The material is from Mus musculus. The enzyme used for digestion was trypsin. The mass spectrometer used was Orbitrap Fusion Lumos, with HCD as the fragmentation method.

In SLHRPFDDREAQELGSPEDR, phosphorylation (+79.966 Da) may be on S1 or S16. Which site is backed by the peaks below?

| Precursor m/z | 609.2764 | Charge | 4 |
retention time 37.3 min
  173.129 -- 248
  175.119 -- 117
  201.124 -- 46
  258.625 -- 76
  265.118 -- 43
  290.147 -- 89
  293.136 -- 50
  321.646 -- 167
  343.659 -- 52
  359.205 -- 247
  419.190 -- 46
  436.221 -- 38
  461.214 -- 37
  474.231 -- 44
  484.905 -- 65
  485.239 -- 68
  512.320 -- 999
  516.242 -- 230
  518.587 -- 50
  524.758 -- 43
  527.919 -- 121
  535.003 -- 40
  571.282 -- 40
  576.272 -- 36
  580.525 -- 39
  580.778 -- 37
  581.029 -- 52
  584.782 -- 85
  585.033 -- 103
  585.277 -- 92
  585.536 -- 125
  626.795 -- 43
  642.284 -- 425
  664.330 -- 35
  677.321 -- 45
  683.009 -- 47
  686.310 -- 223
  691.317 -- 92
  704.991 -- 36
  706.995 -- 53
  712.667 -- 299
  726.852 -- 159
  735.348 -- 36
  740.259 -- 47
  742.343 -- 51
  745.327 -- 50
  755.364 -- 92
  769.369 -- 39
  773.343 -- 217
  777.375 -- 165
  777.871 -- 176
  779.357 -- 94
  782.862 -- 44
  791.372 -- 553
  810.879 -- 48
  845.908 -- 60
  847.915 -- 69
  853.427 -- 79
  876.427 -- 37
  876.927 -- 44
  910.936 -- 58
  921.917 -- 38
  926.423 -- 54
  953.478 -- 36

There is a fit between b13 3+ at 527.919, b12 2+ at 726.852 and b13 2+ at 791.372 and S16, and none between b13 3+ at 527.919, b12 2+ at 726.852 and b13 2+ at 791.372 and S1. The site of modification is S16; the peptide is SLHRPFDDREAQELGS[Phospho]PEDR.

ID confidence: firm, 99%
Peak labels: {"173.129": "a2", "175.119": "y1", "201.124": "b2", "258.625": "y4 2+", "290.147": "y2", "293.136": "y5-H3PO4 2+", "321.646": "y6-H3PO4 2+", "419.190": "y3", "484.905": "b12 3+", "485.239": "b12 3+ isotope", "516.242": "y4", "527.919": "b13 3+", "584.782": "precursor-H3PO4 4+", "585.033": "precursor-H3PO4 4+ isotope", "642.284": "y6-H3PO4", "726.852": "b12 2+", "740.259": "y6", "742.343": "y13-H3PO4 2+", "745.327": "y18 3+", "755.364": "y7-H3PO4", "782.862": "b13-NH3 2+", "791.372": "b13 2+", "847.915": "b14 2+", "853.427": "b7", "876.427": "b15 2+", "876.927": "b15 2+ isotope", "910.936": "b16-H3PO4 2+", "921.917": "y16-H3PO4 2+"}
Likely also present: SGKYDLDFKSPDDPSR, charge 3, m/z 609.63; its peaks: y3 359.205, b4 436.221, y4 474.231, b6 664.330, y6 686.310, y7 773.343, b7 779.357, b8 926.423